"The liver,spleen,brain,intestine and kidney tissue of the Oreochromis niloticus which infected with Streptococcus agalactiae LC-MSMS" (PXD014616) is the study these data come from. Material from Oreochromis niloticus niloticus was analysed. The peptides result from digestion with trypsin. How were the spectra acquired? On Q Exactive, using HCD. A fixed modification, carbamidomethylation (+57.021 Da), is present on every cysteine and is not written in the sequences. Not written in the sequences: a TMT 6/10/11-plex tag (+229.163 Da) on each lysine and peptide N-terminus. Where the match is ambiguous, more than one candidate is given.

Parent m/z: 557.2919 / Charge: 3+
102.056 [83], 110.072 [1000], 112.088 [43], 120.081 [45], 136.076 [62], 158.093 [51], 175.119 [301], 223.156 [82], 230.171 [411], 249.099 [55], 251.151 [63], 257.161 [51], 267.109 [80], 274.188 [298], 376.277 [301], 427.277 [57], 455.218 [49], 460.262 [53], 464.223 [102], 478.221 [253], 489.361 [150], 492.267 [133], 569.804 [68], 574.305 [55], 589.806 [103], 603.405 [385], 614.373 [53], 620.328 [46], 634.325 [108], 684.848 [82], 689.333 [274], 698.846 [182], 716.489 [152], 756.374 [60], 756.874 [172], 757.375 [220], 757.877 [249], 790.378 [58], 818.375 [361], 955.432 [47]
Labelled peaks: 175.119 -> y1 +R, 274.188 -> y2 +V, 589.806 -> y7^2, 492.267 -> b2 +FD, 569.804 -> b5^2 +ECK, 634.325 -> b6^2 +E, 698.846 -> b7^2 +E, 158.093 -> y1-NH3, 257.161 -> y2-NH3, 102.056 -> immonium E, 112.088 -> immonium R-NH3, 120.081 -> immonium F, 230.171 -> tag ion
Putative peptide: FDECKEEVR
Match confidence: almost certain
Formula: C66[13C]8H118N16[15N]2O23S; Error: -0.5 ppm; Explained intensity: 29%; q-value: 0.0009; Organism: Oreochromis niloticus; Precursor neutral mass: 1668.854 Da; Order taken from the database: F1-D2, E3-K5